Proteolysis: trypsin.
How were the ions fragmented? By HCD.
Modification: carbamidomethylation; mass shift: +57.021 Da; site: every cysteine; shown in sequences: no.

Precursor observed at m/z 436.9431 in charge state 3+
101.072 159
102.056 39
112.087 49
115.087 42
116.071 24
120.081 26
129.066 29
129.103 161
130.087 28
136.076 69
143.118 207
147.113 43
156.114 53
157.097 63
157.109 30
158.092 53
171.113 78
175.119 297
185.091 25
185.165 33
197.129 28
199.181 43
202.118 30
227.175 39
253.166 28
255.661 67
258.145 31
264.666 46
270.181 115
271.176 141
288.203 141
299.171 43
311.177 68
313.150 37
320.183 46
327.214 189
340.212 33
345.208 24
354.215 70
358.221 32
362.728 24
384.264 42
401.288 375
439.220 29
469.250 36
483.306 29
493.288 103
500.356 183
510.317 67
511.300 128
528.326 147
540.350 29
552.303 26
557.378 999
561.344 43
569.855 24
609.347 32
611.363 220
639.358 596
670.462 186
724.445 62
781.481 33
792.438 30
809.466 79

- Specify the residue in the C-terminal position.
  Arginine [R].

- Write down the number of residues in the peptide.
  It has 12 residues.

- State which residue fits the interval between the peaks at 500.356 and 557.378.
  Difference 57.022, in line with glycine (G) (residue mass 57.021).

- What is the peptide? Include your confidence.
  GLRPSQIGVILR (very strong, 99%)

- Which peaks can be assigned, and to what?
  175.119 y1, 288.203 y2, 401.288 y3, 500.356 y4, 557.378 y5, 670.462 y6, 569.855 y10++, 171.113 b2, 327.214 b3, 511.300 b5, 639.358 b6, 320.183 b6++, 809.466 b8, 157.109 y1-H2O, 158.092 y1-NH3, 271.176 y2-NH3, 384.264 y3-NH3, 540.350 y5-NH3, 561.344 y10-NH3++, 493.288 b5-H2O, 311.177 b6-H2O++, 792.438 b8-NH3, 143.118 a2, 483.306 a5, 611.363 a6, 129.103 int(GV-CO), 157.097 int(GV), 185.091 int(PS), 199.181 int(IL-CO), 227.175 int(IL), 270.181 int(IGV), 299.171 int(QIG), 313.150 int(PSQ), 469.250 int(RPSQ), 101.072 imm. Q, 112.087 imm. R-NH3

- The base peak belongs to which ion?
  m/z 557.378 represents y5, namely the last 5 residues (GVILR), charge 1+.

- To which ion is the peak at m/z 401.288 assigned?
  Ion y3 is the peak at m/z 401.288: the last 3 residues (ILR), charge 1+.

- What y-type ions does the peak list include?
  y1, y2, y3, y4, y5, y6 and y10.